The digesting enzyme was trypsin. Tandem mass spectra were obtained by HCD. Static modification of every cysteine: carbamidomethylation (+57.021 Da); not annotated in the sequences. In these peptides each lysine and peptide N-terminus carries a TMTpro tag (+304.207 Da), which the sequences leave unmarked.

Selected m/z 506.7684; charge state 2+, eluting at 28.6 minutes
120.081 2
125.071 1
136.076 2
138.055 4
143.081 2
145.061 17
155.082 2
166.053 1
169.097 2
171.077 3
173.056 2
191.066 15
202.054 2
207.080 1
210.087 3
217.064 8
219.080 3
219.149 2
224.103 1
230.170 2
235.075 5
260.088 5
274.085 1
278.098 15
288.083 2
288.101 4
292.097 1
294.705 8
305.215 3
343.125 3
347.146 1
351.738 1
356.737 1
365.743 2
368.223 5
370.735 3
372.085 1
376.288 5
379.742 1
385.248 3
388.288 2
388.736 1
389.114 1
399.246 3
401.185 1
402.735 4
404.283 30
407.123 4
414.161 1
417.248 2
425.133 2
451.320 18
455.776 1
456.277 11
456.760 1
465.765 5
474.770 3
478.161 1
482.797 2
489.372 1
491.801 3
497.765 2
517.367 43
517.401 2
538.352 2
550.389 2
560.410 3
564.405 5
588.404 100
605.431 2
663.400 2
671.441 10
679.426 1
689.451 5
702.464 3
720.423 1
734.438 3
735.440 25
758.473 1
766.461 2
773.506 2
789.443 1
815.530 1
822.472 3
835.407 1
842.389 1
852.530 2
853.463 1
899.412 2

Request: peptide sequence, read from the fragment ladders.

The precursor is at m/z 506.7684, its charge is 2+, and its neutral mass is 1011.522 Da.

Take water plus a proton (19.018) as the start and read the y series from the C-terminus:
y2 191.066: +172.048 = a gap that could be D + G
y3 278.098: +87.032 = S
y4 425.133: +147.035 = M(+15.99)
From the last y ion to the intact peptide (MH+): 587.40 = residues not identified by this step

b ladder (N-terminus first), start = proton (1.007):
b1 404.283: +403.276 = V with the terminal +304.21
b2 517.367: +113.084 = L/I
b3 588.404: +71.037 = A
b4 735.440: +147.036 = M(+15.99)
b5 822.472: +87.032 = S
Step from the final b ion to the whole peptide (MH+ - H2O): 172.05 = a gap that could be D + G

Combined: VLAM(ox)S{172.048}. These steps give only the mass of each gap. L stands for leucine or isoleucine, which have the same mass.

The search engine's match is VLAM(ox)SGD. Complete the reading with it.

The gap of 172.048 is GD, calculated 172.048.
The peptide's calculated mass is 1011.523 Da.

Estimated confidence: firm, 98%
Annotated peaks: {"588.404": "b3", "517.367": "b2", "404.283": "b1", "735.440": "b4", "145.061": "int SG", "278.098": "y3", "191.066": "y2", "671.441": "b4-CH4SO", "217.064": "int M(ox)S-H2O", "260.088": "y3-H2O", "376.288": "a1", "235.075": "int M(ox)S", "407.123": "y4-H2O", "305.215": "intact tag", "219.080": "int AM(ox)", "560.410": "a3", "822.472": "b5", "474.770": "precursor-CH4SO 2+", "425.133": "y4", "173.056": "y2-H2O", "497.765": "precursor-H2O 2+", "758.473": "b5-CH4SO", "489.372": "a2", "274.085": "int M(ox)SG-H2O", "207.080": "int M(ox)S-CO", "478.161": "y5-H2O", "292.097": "int M(ox)SG"}